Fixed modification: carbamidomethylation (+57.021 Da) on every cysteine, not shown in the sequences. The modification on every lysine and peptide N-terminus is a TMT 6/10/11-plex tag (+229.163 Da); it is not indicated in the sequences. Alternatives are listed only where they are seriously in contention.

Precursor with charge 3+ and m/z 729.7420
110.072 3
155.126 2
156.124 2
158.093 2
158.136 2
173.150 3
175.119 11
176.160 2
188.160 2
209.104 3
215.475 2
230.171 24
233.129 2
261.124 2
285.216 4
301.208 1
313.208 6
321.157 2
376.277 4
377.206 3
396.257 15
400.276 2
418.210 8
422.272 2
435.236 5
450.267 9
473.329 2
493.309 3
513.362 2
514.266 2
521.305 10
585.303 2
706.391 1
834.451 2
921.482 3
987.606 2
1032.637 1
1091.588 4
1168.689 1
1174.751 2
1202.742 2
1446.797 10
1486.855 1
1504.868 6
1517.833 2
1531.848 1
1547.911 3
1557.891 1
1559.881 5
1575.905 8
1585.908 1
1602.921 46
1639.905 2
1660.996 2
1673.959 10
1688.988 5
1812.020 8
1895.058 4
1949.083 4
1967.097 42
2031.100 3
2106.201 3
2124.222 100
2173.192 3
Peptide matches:
  M[+15.9949]HAPGKGLSQSALPYR (near certain)
Mods: oxidation on M1 | Formula: C91[13C]8H161N25[15N]2O26S | Matched intensity: 40% | Bond coverage: 10 of 15 | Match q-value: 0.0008 | Residues whose order the peaks leave open: P4-K6, G7-L8, S11-A12, P14-Y15
Peak annotations: 175.119 = y1, 435.236 = y3, 706.391 = y6, 834.451 = y7, 921.482 = y8, 1091.588 = y10, 1602.921 = y13, 1673.959 = y14, 377.206 = b1, 514.266 = b2, 585.303 = b3, 1639.905 = b12, 158.093 = y1-NH3, 321.157 = y2-NH3, 418.210 = y3-NH3, 1585.908 = y13-NH3, 450.267 = b2-CH4SO, 521.305 = b3-CH4SO, 1032.637 = b6-CH4SO, 1202.742 = b8-CH4SO, 1504.868 = b11-CH4SO, 1575.905 = b12-CH4SO, 1688.988 = b13-CH4SO, 110.072 = imm(H), 230.171 = cleaved tag

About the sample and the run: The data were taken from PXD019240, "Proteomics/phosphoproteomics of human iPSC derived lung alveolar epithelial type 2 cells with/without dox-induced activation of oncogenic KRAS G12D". Organism of origin: Homo sapiens. Recorded for this sample: strain: iPSC line with NKX2-1 GFP and SFTPC tdTomato reporters; material: iPSC-derived alveolar epithelial type 2 cells; genotype: doxycycline-inducible KRAS G12D in AAVS1; extract: whole proteome; tmt mix: doxycycline vs vehicle. Protease used: trypsin. Acquisition instrument: Q Exactive HF-X. Where isotope peaks gave a fragment's charge, it was converted to its singly charged m/z.